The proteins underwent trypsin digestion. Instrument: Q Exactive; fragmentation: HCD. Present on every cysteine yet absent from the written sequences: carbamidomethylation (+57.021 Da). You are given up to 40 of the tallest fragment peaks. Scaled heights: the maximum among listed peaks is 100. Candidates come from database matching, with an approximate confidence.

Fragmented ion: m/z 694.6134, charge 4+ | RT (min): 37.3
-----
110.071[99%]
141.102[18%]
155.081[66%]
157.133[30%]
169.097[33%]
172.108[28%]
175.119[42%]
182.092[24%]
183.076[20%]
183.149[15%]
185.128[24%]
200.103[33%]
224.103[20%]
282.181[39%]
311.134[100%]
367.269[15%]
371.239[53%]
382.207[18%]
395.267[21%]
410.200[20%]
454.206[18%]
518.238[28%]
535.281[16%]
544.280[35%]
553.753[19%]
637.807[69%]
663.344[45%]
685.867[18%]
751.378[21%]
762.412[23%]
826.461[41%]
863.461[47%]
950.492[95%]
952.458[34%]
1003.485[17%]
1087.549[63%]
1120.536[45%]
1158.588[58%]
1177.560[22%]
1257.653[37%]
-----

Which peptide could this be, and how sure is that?
QAQVVM[Oxidation]HDQAPALIVAHSTVYEPVR
Reliability: 99%

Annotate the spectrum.
m/z 311.13: b(3)-NH3
m/z 110.07: Imm-H
m/z 950.49: y(8)
m/z 1087.55: y(9)
m/z 1158.59: y(10)
m/z 371.24: y(3)
m/z 863.46: y(7)
m/z 663.34: y(5)
m/z 175.12: y(1)
m/z 826.46: y(15)^2
m/z 282.18: internal PAL
m/z 1257.65: y(11)
m/z 544.28: y(9)^2
m/z 169.10: internal AP
m/z 200.10: b(2)
m/z 157.13: internal AL-CO
m/z 518.24: b(9)-H2O^2
m/z 172.11: a(2)
m/z 185.13: internal AL
m/z 182.09: b(2)-H2O
m/z 762.41: y(6)
m/z 751.38: b(14)-NH3^2
m/z 395.27: internal PALI
m/z 183.08: b(2)-NH3
m/z 410.20: b(4)-NH3
m/z 553.75: b(10)-H2O^2
m/z 454.21: b(8)-H2O^2
m/z 141.10: internal AP-CO
m/z 685.87: y(12)^2

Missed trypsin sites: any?
No.

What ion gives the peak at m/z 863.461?
The ion observed at m/z 863.461 is y(7). It represents the last 7 residues (TVYEPVR), charge 1+.